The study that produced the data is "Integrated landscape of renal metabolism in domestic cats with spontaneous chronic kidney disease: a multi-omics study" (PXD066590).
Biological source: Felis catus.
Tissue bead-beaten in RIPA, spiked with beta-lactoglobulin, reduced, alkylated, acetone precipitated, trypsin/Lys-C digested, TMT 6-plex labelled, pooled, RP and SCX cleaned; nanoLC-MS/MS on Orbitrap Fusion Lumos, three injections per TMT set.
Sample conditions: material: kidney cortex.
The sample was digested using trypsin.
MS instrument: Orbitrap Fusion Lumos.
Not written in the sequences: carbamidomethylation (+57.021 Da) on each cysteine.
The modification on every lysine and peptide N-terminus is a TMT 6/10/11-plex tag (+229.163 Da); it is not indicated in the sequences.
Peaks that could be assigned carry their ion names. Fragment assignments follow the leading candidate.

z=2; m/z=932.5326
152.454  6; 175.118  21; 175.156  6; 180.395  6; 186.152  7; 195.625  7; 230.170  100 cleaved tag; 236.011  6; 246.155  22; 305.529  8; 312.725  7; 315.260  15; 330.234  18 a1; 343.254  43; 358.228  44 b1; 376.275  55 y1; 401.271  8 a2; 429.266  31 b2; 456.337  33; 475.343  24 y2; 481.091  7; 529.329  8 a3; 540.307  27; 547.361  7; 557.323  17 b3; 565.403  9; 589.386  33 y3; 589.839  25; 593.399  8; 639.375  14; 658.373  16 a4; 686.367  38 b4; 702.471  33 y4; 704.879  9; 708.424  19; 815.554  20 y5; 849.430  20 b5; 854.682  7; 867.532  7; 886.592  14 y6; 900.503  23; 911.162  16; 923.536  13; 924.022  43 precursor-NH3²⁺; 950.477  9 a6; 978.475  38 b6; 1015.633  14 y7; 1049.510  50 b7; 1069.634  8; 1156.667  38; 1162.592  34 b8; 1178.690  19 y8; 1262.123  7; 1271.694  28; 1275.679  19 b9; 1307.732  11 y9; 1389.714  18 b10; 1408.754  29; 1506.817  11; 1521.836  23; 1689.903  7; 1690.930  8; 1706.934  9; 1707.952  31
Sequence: QAQEYEALLNVK
Estimated confidence: 0.99
Modified residues: only the fixed ones
Monoisotopic mass: 1863.0508 Da
Mass error: -0.1 ppm
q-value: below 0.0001
Neutral mass: 1863.051 Da
Order not shown by the fragments: none